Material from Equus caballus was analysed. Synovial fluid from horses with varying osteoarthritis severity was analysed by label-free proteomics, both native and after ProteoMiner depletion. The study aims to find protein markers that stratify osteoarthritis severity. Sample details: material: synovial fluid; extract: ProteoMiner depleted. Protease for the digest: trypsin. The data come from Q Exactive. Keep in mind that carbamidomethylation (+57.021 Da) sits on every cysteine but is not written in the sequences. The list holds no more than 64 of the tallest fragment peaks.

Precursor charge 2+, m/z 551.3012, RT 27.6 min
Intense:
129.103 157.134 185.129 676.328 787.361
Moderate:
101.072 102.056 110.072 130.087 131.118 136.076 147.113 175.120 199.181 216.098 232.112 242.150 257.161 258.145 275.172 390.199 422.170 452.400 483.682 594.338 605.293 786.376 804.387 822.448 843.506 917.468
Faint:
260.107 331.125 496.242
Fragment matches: {"147.113": "y1", "275.172": "y2", "390.199": "y3", "605.293": "y5", "676.328": "y6", "804.387": "y7", "917.468": "y8", "185.129": "b2", "129.103": "y1-18", "130.087": "y1-17", "257.161": "y2-18", "258.145": "y2-17", "786.376": "y7-18", "787.361": "y7-17", "157.134": "a2", "216.098": "int. SQ", "242.150": "int. LQ", "331.125": "int. SQD", "101.072": "immonium Q"}
Call: ALLQASQDQK
How sure: very strong
Alternative assignments: n/a
Theoretical neutral mass: 1100.5826 Da | Cleavages seen: 7 of 9 | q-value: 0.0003 | From protein: Moesin (MSN, A0A3Q2HM18) | Location: 406-415 | Observed mass: 1100.588 Da | Specificity: one end was not made by the enzyme | Order not fixed by the main ion series: A1-L2, S6-Q7